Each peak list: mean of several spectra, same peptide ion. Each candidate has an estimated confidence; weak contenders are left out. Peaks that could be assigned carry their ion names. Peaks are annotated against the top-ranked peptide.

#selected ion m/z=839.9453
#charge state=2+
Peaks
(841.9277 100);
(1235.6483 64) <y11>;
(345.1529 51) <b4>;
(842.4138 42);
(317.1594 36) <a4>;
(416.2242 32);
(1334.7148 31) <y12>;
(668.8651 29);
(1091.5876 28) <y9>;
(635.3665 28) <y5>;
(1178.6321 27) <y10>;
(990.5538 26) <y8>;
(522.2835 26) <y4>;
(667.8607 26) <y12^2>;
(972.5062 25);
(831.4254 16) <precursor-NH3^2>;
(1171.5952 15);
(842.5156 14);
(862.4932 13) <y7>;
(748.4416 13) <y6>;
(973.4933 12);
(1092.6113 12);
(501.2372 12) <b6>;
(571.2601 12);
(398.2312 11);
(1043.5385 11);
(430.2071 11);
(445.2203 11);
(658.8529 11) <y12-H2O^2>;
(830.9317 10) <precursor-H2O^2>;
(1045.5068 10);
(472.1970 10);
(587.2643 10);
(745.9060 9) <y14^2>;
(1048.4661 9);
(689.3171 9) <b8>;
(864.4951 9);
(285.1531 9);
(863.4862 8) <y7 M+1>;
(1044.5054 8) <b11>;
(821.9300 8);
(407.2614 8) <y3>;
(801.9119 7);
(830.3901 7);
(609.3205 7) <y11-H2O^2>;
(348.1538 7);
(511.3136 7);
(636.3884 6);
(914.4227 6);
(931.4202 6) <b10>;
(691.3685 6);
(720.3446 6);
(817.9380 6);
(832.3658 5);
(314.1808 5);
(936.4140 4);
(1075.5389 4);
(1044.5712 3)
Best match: GMGVVGSTQNILDFIK, 0.99
Intensity explained: 49%
Bonds covered: 11 of 15
Order not fixed by the main ion series: G1-M2, G3-V4, F14-K16

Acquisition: organism=Zea mays. Tandem mass spectra were obtained by CID.